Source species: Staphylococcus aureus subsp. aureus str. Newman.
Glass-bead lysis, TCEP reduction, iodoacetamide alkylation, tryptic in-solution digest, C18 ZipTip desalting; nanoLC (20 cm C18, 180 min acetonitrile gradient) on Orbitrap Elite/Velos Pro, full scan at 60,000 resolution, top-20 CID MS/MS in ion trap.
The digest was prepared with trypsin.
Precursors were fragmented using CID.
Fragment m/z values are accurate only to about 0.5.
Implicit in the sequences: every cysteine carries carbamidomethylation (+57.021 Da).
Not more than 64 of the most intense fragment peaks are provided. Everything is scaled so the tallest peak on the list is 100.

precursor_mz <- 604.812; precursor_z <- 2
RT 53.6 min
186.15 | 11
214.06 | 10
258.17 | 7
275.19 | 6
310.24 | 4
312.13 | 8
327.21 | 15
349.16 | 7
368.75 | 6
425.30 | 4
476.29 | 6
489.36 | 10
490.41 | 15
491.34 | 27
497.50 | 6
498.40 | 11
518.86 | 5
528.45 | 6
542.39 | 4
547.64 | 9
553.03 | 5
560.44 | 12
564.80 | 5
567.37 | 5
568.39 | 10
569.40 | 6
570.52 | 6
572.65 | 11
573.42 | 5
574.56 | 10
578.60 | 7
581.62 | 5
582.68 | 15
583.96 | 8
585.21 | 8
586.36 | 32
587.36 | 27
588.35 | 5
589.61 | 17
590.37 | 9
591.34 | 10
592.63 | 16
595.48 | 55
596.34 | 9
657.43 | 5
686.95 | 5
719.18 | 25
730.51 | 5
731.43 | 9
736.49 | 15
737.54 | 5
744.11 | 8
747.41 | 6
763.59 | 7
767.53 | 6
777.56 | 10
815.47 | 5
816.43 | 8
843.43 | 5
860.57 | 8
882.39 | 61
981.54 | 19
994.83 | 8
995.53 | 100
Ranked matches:
- NVLYQEIDSK (confidence 99%)
Formula: C53H85N13O19; Calculated mass: 1207.6085 Da; Matched intensity: 40%; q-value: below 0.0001; Protein: Truncated MHC class II analog protein (NWMN_2109, A0A0H3KEC5); Position in protein: 71-80; Order not fixed by the main ion series: N1-V2, D8-K10
Peak assignments:
186.15 | 11 [a2]
214.06 | 10 [b2]
258.17 | 7 [?]
275.19 | 6 [?]
310.24 | 4 [b3-NH3]
312.13 | 8 [?]
327.21 | 15 [b3]
349.16 | 7 [y3]
368.75 | 6 [?]
425.30 | 4 [?]
476.29 | 6 [?]
489.36 | 10 [?]
490.41 | 15 [b4]
491.34 | 27 [?]
497.50 | 6 [?]
498.40 | 11 [y8++]
518.86 | 5 [?]
528.45 | 6 [?]
542.39 | 4 [?]
547.64 | 9 [?]
553.03 | 5 [?]
560.44 | 12 [?]
564.80 | 5 [?]
567.37 | 5 [?]
568.39 | 10 [?]
569.40 | 6 [?]
570.52 | 6 [?]
572.65 | 11 [?]
573.42 | 5 [?]
574.56 | 10 [?]
578.60 | 7 [?]
581.62 | 5 [?]
582.68 | 15 [?]
583.96 | 8 [?]
585.21 | 8 [?]
586.36 | 32 [?]
587.36 | 27 [?]
588.35 | 5 [?]
589.61 | 17 [?]
590.37 | 9 [?]
591.34 | 10 [y5]
592.63 | 16 [?]
595.48 | 55 [parent-H2O++]
596.34 | 9 [?]
657.43 | 5 [?]
686.95 | 5 [?]
719.18 | 25 [?]
730.51 | 5 [?]
731.43 | 9 [?]
736.49 | 15 [?]
737.54 | 5 [?]
744.11 | 8 [?]
747.41 | 6 [b6]
763.59 | 7 [?]
767.53 | 6 [?]
777.56 | 10 [?]
815.47 | 5 [?]
816.43 | 8 [?]
843.43 | 5 [b7-NH3]
860.57 | 8 [b7]
882.39 | 61 [y7]
981.54 | 19 [?]
994.83 | 8 [?]
995.53 | 100 [y8]